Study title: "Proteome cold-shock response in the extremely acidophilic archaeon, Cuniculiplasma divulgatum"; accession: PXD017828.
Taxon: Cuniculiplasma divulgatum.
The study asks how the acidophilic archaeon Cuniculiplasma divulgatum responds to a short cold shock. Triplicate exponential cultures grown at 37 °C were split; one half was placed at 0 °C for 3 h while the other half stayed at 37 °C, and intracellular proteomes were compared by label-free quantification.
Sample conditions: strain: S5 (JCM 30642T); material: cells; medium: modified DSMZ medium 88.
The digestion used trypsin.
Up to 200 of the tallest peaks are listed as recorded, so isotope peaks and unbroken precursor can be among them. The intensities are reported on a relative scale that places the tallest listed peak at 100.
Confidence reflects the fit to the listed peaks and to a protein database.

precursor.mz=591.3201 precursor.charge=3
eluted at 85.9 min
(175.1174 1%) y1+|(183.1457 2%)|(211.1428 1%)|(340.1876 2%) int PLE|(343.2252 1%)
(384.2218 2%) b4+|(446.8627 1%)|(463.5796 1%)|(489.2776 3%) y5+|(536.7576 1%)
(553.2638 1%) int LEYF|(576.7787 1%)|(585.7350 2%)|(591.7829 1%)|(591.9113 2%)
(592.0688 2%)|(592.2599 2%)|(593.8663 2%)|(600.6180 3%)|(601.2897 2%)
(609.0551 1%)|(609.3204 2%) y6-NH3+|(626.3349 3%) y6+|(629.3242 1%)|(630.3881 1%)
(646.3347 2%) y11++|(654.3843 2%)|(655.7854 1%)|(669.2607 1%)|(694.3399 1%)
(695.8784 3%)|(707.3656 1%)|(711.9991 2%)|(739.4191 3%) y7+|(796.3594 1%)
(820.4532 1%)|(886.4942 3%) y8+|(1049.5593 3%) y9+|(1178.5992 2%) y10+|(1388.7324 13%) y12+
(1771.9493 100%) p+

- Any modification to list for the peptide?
  No modification to report.

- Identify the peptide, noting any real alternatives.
  VGLNPLEYFLHSIGGR
ID confidence: 99%

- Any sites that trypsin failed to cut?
  None.

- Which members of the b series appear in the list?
  b4.